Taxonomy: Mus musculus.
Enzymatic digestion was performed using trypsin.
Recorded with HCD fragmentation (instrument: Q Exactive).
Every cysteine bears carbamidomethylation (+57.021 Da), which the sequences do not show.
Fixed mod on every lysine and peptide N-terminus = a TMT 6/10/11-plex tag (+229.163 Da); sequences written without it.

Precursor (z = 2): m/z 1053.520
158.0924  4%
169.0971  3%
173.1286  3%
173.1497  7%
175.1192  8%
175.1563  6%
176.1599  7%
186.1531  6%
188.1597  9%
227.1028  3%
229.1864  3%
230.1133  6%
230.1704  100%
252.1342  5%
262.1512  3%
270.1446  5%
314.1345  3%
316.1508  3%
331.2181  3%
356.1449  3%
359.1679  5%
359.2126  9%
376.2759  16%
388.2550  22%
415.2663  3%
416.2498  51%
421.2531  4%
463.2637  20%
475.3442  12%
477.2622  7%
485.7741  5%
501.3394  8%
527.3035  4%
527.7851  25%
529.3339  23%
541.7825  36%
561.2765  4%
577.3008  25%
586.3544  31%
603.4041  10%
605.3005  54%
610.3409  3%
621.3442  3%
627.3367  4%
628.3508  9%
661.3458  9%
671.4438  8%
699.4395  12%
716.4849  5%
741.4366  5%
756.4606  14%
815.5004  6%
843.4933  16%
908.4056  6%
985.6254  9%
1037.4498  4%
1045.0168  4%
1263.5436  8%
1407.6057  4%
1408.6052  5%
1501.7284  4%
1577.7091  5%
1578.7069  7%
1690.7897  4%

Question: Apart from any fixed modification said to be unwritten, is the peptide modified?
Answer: No, nothing to report.

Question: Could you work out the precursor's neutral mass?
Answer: (m/z − 1.00728) × 2 = 2105.025 Da.

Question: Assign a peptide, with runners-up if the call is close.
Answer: WLGLGSPEETSDTQNSR (confident)

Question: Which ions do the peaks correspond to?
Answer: 230.17 = cleaved tag, 605.30 = y5, 416.25 = b1, 586.35 = b3, 529.33 = b2, 388.26 = a1, 843.49 = b6, 756.46 = b5, 699.44 = b4, 1263.54 = y11, 175.12 = y1, 501.34 = a2, 671.44 = a4, 1578.71 = y15 isotope, 815.50 = a6, 908.41 = y8, 230.11 = int. TQ, 359.17 = y3-NH3, 1577.71 = y15, 1408.61 = y13 isotope, 1407.61 = y13, 1037.45 = y9, 1690.79 = y16, 1501.73 = b12, 158.09 = y1-NH3, 356.14 = int. PEE, 227.10 = int. PE, 262.15 = y2, 314.13 = int. SPE

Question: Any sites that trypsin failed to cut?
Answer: Missed sites: 0.

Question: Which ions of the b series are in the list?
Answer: b1, b2, b3, b4, b5, b6 and b12.